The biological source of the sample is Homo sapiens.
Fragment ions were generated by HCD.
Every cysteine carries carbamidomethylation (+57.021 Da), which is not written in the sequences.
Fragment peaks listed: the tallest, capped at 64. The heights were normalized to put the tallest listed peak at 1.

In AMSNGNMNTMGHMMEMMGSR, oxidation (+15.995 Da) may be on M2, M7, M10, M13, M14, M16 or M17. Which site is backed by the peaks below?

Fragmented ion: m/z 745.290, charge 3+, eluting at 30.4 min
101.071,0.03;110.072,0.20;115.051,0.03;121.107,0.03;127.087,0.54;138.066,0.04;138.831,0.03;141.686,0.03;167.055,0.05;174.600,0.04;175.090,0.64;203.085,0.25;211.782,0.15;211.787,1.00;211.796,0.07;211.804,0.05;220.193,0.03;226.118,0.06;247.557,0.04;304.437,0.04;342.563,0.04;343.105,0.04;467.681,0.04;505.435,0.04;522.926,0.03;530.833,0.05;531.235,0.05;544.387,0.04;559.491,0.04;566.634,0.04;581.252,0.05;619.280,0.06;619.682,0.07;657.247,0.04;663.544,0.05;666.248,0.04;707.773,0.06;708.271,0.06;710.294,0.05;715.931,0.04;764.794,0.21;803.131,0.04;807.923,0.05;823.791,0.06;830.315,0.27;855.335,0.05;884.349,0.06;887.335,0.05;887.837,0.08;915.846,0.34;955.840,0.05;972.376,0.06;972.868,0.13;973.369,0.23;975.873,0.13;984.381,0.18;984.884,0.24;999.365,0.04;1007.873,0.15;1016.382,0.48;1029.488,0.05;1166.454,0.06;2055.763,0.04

The evidence from y11++ at 657.247, y12++ at 707.773 and y13++ at 764.794 fits M10 and not M7. y8 at 972.376 and y10 at 1166.454 will fit M10 but will not fit M13. The fragment evidence, y8 at 972.376 and y10 at 1166.454, agrees with M10 but not with M14. The modification sits at M10, so the peptide is AMSNGNMNTM(ox)GHMMEMMGSR.

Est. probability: 99%
Peaks accounted for:
mz,ion
110.072,imm. H
175.090,a2
203.085,b2
581.252,y5
657.247,y11++
707.773,y12++
708.271,y12++ isotope
710.294,y6
764.794,y13++
830.315,y14++
855.335,y15-CH4SO++
887.335,y15++
887.837,y15++ isotope
915.846,y16++
972.376,y8
972.868,y17++
973.369,y17++ isotope
984.381,y18-CH4SO++
984.884,y18-CH4SO++ isotope
1007.873,y18-NH3++
1016.382,y18++
1166.454,y10